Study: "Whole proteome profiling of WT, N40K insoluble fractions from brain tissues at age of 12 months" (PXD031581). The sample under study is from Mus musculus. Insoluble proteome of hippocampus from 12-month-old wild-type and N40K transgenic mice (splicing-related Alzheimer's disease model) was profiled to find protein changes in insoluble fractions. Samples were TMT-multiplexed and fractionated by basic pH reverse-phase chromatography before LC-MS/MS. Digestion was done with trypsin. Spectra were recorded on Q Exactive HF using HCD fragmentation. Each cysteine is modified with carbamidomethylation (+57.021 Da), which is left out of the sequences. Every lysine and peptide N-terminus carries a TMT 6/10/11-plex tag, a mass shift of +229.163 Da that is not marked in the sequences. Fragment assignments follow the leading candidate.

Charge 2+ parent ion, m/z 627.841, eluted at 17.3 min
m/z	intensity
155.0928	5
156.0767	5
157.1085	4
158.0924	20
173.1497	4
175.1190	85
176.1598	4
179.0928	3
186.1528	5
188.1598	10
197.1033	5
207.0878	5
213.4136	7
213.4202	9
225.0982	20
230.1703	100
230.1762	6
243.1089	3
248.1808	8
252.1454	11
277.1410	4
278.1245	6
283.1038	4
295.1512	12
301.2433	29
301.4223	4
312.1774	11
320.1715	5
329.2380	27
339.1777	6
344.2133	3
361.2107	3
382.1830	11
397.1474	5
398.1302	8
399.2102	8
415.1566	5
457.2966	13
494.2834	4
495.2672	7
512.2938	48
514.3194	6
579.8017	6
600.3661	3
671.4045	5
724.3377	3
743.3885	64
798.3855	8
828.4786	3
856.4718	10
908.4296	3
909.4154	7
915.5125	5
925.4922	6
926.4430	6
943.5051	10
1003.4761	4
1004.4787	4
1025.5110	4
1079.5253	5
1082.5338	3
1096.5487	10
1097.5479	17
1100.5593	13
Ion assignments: 175.1190 -> y(1), 312.1774 -> y(2), 399.2102 -> y(3), 512.2938 -> y(4), 798.3855 -> y(7), 926.4430 -> y(8), 329.2380 -> b(1), 457.2966 -> b(2), 514.3194 -> b(3), 743.3885 -> b(5), 856.4718 -> b(6), 943.5051 -> b(7), 157.1085 -> y(1)-H2O, 158.0924 -> y(1)-NH3, 295.1512 -> y(2)-NH3, 382.1830 -> y(3)-NH3, 494.2834 -> y(4)-H2O, 495.2672 -> y(4)-NH3, 724.3377 -> y(6)-NH3, 908.4296 -> y(8)-H2O, 909.4154 -> y(8)-NH3, 925.4922 -> b(7)-H2O, 301.2433 -> a(1), 828.4786 -> a(6), 915.5125 -> a(7), 197.1033 -> internal SH-CO, 207.0878 -> internal SH-H2O, 225.0982 -> internal SH, 415.1566 -> internal QGND, 230.1703 -> cleaved tag
Sequence: VQGNDISHR
Confidence: 0.99
Modifications: only the fixed ones
Chemical formula: C49[13C]4H88N17[15N]O17
Calculated mass: 1253.6679 Da
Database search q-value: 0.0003
Protein: V-set and transmembrane domain-containing protein 2B (Vstm2b, Q9JME9)
Residues: 103-111
Organism: Mus musculus
Neutral mass: 1253.667 Da
Residues the ladder does not order: N4-D5